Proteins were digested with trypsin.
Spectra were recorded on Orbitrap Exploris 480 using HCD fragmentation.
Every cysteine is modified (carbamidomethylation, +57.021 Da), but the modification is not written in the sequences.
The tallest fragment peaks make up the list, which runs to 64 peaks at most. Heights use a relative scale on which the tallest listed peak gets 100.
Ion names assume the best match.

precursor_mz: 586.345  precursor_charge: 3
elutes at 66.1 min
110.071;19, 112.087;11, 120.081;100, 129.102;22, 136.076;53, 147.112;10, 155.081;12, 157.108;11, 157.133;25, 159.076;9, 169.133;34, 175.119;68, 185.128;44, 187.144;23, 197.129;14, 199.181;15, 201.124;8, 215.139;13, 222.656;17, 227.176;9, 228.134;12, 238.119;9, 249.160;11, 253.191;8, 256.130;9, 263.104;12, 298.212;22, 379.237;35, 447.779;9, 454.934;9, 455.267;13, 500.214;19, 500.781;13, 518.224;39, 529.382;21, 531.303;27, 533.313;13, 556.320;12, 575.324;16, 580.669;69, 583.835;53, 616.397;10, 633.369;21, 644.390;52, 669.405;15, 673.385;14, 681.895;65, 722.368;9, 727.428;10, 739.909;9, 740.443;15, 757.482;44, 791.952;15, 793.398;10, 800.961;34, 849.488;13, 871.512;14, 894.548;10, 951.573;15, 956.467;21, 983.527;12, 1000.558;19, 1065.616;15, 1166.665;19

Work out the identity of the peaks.
imm(R-NH3) = 112.087, imm(F) = 120.081, y1-H2O = 157.108, internal-AL-CO = 157.133, y1 = 175.119, internal-AL = 185.128, internal-LL-CO = 199.181, y3 2+ = 222.656, internal-LL = 227.176, internal-LN = 228.134, internal-ALL = 298.212, b7 2+ = 379.237, b9 2+ = 500.781, b5 = 531.303, y4-NH3 = 556.320, precursor-NH3 3+ = 580.669, b11-H2O 2+ = 583.835, a6 = 616.397, b6 = 644.390, y5-NH3 = 669.405, y13 2+ = 727.428, b7-NH3 = 740.443, b14 2+ = 791.952, y14 2+ = 800.961, b8 = 871.512, b9-NH3 = 983.527, b9 = 1000.558, b11-H2O = 1166.665

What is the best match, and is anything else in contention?
RFGVALLNEALELRR (very strong)

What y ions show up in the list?
y1, y3, y13 and y14.

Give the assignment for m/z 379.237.
What appears at m/z 379.237 is b7 2+, namely the first 7 residues (RFGVALL), charge 2+.